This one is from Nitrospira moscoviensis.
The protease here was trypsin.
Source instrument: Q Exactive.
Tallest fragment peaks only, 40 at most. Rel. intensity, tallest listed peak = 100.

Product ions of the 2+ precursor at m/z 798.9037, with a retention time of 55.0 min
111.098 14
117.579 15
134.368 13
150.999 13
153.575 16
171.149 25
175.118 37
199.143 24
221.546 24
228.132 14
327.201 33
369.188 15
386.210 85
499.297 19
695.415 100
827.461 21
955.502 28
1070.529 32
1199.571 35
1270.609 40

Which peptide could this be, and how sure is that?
{"VVQAEDEMPVLPNR": "99%"}

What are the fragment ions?
a2 = 171.149; y1 = 175.118; b2 = 199.143; int. VQ = 228.132; b3 = 327.201; y3-NH3 = 369.188; y3 = 386.210; y4 = 499.297; y6 = 695.415; y8 = 955.502; y9 = 1070.529; y10 = 1199.571; y11 = 1270.609

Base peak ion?
m/z: 695.415 | Ion: y6 | Description: the last 6 residues (PVLPNR), charge 1+

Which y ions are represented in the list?
y1, y3, y4, y6, y8, y9, y10 and y11.